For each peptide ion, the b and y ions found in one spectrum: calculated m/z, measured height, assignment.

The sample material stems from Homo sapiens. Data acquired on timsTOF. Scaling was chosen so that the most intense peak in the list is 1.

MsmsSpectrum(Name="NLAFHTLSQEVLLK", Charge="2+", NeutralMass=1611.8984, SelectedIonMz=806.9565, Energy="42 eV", ms2=[(260.20,0.788,"y2"),(299.17,1.000,"b3"),(446.24,0.503,"b4"),(472.35,0.693,"y4"),(583.30,0.372,"b5"),(601.39,0.358,"y5"),(684.35,0.482,"b6"),(729.45,0.511,"y6"),(797.43,0.248,"b7"),(816.48,0.139,"y7"),(884.46,0.613,"b8"),(929.57,0.204,"y8"),(1012.52,0.226,"b9"),(1030.61,0.409,"y9"),(1141.56,0.474,"b10"),(1167.67,0.292,"y10"),(1240.63,0.321,"b11")])

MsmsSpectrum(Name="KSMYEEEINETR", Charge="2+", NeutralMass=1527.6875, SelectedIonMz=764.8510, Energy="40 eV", ms2=[(276.17,0.440,"y2"),(347.17,0.488,"b3"),(405.21,0.337,"y3"),(510.24,1.000,"b4"),(519.25,0.500,"y4"),(632.34,0.380,"y5"),(639.28,0.404,"b5"),(761.38,0.699,"y6"),(768.32,0.434,"b6"),(890.42,0.524,"y7"),(897.37,0.319,"b7"),(1010.45,0.126,"b8"),(1019.46,0.482,"y8"),(1182.53,0.548,"y9"),(1253.54,0.325,"b10"),(1313.57,0.199,"y10"),(1400.60,0.151,"y11")])

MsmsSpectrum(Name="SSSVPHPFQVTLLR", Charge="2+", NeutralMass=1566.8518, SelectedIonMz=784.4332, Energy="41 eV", ms2=[(288.20,0.798,"y2"),(458.22,0.740,"b5"),(595.28,1.000,"b6"),(601.40,0.952,"y5"),(729.46,0.673,"y6"),(839.40,0.490,"b8"),(973.58,0.567,"y8"),(1207.69,0.365,"y10")])

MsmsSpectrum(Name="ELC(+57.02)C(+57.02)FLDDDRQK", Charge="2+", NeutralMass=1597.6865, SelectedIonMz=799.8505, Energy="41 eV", ms2=[(403.16,0.364,"b3"),(431.27,0.653,"y3"),(563.20,0.051,"b4"),(661.33,0.670,"y5"),(776.35,0.364,"y6"),(889.44,1.000,"y7"),(938.37,0.352,"b7"),(1036.51,0.545,"y8"),(1196.54,0.438,"y9"),(1356.57,0.119,"y10")])

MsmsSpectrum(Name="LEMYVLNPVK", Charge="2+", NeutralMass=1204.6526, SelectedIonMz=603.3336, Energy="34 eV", ms2=[(243.13,0.236,"b2"),(343.23,0.259,"y3"),(374.17,0.195,"b3"),(457.28,0.667,"y4"),(537.24,0.448,"b4"),(570.36,1.000,"y5"),(669.43,0.448,"y6"),(832.49,0.339,"y7"),(963.53,0.689,"y8"),(1092.58,0.477,"y9")])

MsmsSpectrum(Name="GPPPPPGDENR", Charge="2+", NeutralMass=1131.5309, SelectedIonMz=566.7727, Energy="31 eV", ms2=[(446.24,0.500,"b5"),(543.29,0.208,"b6"),(590.25,0.254,"y5"),(687.31,0.615,"y6"),(784.36,0.408,"y7"),(881.41,1.000,"y8"),(978.46,0.577,"y9")])

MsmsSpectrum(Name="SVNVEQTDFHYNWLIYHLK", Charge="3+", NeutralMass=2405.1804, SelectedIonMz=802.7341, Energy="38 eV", ms2=[(301.15,1.000,"b3"),(397.26,0.269,"y3"),(400.22,0.392,"b4"),(529.26,0.777,"b5"),(560.32,0.508,"y4"),(657.32,0.408,"b6"),(673.40,0.831,"y5"),(693.87,0.723,"y10++"),(758.37,0.200,"b7"),(767.40,0.769,"y11++"),(786.49,0.338,"y6"),(824.92,0.700,"y12++"),(875.44,0.577,"y13++"),(939.47,0.631,"y14++"),(1003.99,0.677,"y15++"),(1005.47,0.523,"b16++"),(1053.53,0.615,"y16++"),(1086.61,0.338,"y8"),(1110.55,0.808,"y17++"),(1249.67,0.362,"y9"),(1434.63,0.746,"b12")])

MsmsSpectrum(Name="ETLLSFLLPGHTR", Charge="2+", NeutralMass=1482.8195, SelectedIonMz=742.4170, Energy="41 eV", ms2=[(344.18,0.293,"b3"),(457.27,0.726,"b4"),(470.25,0.124,"y4"),(544.30,0.162,"b5"),(567.30,1.000,"y5"),(680.38,0.629,"y6"),(691.37,0.162,"b6"),(793.47,0.394,"y7"),(940.54,0.510,"y8"),(1027.57,0.487,"y9"),(1140.65,0.212,"y10"),(1253.74,0.151,"y11")])

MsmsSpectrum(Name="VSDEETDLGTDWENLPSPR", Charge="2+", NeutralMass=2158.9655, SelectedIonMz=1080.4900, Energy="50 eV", ms2=[(302.13,0.850,"b3"),(456.26,1.000,"y4"),(560.22,0.677,"b5"),(569.34,0.581,"y5"),(776.29,0.409,"b7"),(889.38,0.237,"b8"),(1271.60,0.936,"y11"),(1348.55,0.850,"b12")])

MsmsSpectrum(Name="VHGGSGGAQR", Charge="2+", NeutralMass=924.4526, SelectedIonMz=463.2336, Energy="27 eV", ms2=[(431.24,0.871,"y4"),(495.23,1.000,"b6"),(623.29,0.796,"b8"),(632.31,0.613,"y7"),(689.33,0.796,"y8")])

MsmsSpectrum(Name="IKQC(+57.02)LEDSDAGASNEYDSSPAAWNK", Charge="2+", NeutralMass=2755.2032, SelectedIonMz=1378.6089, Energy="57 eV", ms2=[(518.27,0.844,"y4"),(530.28,0.635,"b4"),(643.36,0.104,"b5"),(686.36,0.729,"y6"),(860.43,0.469,"y8"),(887.43,0.333,"b7"),(1089.49,1.000,"b9"),(1217.55,0.500,"b11")])